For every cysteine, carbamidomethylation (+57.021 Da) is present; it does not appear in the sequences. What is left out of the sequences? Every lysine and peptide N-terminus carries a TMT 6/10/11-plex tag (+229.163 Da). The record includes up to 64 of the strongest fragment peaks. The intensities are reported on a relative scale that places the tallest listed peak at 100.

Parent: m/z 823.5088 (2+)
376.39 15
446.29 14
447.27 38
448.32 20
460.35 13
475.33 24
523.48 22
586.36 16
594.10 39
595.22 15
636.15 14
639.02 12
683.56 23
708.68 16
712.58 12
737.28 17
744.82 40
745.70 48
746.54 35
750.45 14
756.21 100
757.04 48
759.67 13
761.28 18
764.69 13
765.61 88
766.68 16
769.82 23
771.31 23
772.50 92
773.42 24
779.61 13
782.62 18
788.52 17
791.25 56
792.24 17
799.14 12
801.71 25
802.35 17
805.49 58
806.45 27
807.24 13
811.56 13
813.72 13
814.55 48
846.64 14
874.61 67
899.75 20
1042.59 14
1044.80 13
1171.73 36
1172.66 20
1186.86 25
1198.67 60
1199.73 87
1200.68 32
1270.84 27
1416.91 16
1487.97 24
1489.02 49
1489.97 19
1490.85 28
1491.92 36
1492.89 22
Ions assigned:
mz,ion
376.39,y1
475.33,y2
772.50,y5
1186.86,y7
594.10,y7^2
460.35,b2
874.61,b4
1042.59,b6
1171.73,b7
1270.84,b8
636.15,b8^2
846.64,a4
586.36,b7^2 or y3-18
814.55,parent-18^2
773.42,y5 M+1
1172.66,b7 M+1
Ranking:
  TEGKPAEVK, probability 95%
Mods: only the fixed ones | Calculated monoisotopic mass: 1645.0019 Da | Error: +0.7 ppm | Taxon: Homo sapiens | Observed mass: 1645.003 Da | Residues whose order the peaks leave open: T1-E2, G3-K4, P5-A6

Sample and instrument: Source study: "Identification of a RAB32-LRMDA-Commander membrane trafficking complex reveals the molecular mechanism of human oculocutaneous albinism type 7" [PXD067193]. Derived from Homo sapiens. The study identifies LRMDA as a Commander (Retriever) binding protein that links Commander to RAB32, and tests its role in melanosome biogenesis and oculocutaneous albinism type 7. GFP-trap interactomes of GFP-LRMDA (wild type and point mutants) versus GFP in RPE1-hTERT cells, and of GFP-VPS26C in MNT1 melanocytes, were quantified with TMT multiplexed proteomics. Sample details: material: GFP-trap pulldown from cultured cells; treatment: GFP-trap pull-down; method: TMT 10plex, high-pH fractionated, SPS-MS3, Proteome Discoverer result file. Cleaved with trypsin. Fragmentation used: CID. Fragment tolerance: 0.5 m/z.